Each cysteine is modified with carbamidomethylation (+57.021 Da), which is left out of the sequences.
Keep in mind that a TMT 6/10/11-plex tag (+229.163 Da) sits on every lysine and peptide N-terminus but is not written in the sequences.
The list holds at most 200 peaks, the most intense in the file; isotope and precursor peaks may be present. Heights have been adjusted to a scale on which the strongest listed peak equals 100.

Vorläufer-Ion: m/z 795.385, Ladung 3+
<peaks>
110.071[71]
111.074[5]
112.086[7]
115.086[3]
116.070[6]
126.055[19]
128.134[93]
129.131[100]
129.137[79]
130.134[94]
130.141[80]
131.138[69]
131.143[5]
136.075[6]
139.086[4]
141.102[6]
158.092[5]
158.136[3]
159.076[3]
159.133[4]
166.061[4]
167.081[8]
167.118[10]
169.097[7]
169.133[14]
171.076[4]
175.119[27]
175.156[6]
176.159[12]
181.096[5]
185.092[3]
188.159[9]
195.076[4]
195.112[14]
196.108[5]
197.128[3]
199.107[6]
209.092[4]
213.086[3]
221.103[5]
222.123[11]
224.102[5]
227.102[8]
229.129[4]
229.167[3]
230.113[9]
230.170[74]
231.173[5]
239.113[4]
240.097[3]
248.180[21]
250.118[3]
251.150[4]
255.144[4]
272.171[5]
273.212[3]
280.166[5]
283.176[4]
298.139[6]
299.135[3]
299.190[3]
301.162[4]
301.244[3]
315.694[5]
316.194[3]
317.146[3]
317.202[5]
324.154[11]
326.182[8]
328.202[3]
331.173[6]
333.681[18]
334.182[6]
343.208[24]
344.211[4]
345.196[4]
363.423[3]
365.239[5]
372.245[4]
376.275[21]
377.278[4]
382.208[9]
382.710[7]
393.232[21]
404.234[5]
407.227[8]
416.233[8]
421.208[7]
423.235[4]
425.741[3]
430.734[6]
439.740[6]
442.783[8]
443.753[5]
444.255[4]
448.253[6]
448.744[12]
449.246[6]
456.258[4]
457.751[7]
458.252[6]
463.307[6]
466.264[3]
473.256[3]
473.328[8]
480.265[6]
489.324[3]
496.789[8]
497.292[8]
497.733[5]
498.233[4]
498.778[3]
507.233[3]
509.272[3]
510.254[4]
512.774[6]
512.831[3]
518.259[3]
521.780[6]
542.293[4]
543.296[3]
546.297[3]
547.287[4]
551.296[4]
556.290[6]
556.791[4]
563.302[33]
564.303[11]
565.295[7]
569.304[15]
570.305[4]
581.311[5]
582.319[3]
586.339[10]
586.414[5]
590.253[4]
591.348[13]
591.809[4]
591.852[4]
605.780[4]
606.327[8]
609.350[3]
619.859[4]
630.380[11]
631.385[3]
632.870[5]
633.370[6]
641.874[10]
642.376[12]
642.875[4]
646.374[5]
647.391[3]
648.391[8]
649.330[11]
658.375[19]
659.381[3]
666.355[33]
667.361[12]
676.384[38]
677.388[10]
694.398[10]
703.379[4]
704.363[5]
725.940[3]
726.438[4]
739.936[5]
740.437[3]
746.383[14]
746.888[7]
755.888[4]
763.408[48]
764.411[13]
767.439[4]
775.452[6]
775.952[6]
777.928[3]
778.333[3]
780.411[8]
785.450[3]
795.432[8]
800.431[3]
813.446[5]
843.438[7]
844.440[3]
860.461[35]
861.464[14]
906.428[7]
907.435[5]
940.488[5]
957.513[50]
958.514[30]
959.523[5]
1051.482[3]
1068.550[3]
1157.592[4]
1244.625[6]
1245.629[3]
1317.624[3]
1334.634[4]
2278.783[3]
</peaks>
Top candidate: YSTLHT[+79.9663]QSAEPPPPPEPAR
Assignment confidence: 95%
PTMs: phosphorylation on T6; Cleavages seen: 14 of 18; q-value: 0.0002; Source protein: CD99 antigen-like protein 2 (CD99L2, Q8TCZ2); Location: 243-261
Fragment annotation:
129.131 → reporter
130.134 → reporter
128.134 → reporter
130.141 → reporter
129.137 → reporter
230.170 → intact tag
110.071 → imm. H
131.138 → reporter
957.513 → y9
763.408 → y7
676.384 → b4-H2O
860.461 → y8
563.302 → b3-H2O
666.355 → y6
958.514 → y9 13C
175.119 → y1
343.208 → y3
393.232 → b1
333.681 → y6++
569.304 → y5
195.112 → int. PP
861.464 → y8 13C
746.383 → y7-NH3
764.411 → y7 13C
667.361 → y6 13C
324.154 → int. EPP
564.303 → b3-H2O 13C
649.330 → y6-NH3
677.388 → b4-H2O 13C
167.118 → int. PP-CO
694.398 → b4
382.208 → y7++
407.227 → b5-H2O++
326.182 → y3-NH3
416.233 → b5++
227.102 → int. EP
457.751 → b6-H3PO4++
421.208 → int. EPPP
169.097 → int. PA
112.086 → imm. R-NH3
843.438 → y8-NH3
565.295 → b8-H3PO4++
382.710 → y7++ 13C
298.139 → int. AEP
199.107 → int. EP-CO
334.182 → y6++ 13C
480.265 → b2
458.252 → b6-H3PO4++ 13C
1244.625 → y12
521.780 → b7-H3PO4++
136.075 → imm. Y
430.734 → y8++
141.102 → int. PA-CO
365.239 → a1
813.446 → b5-H2O
158.092 → y1-NH3
231.173 → intact tag 13C
959.523 → y9 13C2
497.733 → b6-H2O++
131.143 → reporter
111.074 → imm. H 13C
581.311 → b3
940.488 → y9-NH3
344.211 → y3 13C
229.129 → y2-NH3
551.296 → y5-H2O
570.305 → y5 13C
1157.592 → y11
209.092 → int. EP-H2O
498.233 → b6-H2O++ 13C
251.150 → int. LH
1245.629 → y12 13C
518.259 → int. PPPPE
1068.550 → y10-H2O
582.319 → b3 13C
844.440 → y8-NH3 13C
159.076 → int. SA

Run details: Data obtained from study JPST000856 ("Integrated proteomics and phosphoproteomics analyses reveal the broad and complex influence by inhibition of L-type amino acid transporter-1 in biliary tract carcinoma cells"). Taxon: Homo sapiens. Sample conditions: strain: KKU-213; material: biliary tract cancer cells; extract: IMAC phosphopeptide enrichment. The proteins were cleaved with trypsin. The mass spectrometer used for acquisition was Q Exactive.